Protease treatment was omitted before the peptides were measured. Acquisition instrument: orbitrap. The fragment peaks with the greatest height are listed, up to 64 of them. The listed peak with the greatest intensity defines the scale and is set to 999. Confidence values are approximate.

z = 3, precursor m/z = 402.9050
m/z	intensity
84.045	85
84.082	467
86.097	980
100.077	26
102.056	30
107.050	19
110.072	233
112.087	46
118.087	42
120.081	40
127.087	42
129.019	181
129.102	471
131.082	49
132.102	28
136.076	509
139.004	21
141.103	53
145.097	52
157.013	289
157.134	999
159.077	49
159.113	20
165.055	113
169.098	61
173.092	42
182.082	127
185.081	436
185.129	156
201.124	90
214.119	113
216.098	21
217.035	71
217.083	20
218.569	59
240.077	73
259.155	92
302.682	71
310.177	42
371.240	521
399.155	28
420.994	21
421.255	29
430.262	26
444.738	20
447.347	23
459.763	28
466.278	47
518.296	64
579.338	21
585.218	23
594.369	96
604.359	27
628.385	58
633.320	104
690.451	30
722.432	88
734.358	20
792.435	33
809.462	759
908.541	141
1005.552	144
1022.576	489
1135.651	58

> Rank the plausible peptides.
AINVSQKRKY (near certain)

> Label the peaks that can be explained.
84.045 [imm Q-NH3], 84.082 [imm K-NH3], 86.097 [imm L/I], 112.087 [imm R-NH3], 136.076 [imm Y], 157.134 [a2], 182.082 [y1], 185.129 [b2], 214.119 [int(NV)], 216.098 [int(SQ)], 310.177 [y2], 466.278 [y3], 594.369 [y4], 722.432 [y5], 792.435 [y6-NH3], 809.462 [y6], 908.541 [y7], 1005.552 [y8-NH3], 1022.576 [y8], 1135.651 [y9]

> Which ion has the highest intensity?
Peak m/z 157.134 -> a2: the first 2 residues (AI), charge 1+, minus CO.

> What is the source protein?
U4/U6.U5 small nuclear ribonucleoprotein 27 kDa protein (SNRNP27, Q8WVK2), residues 128 to 137.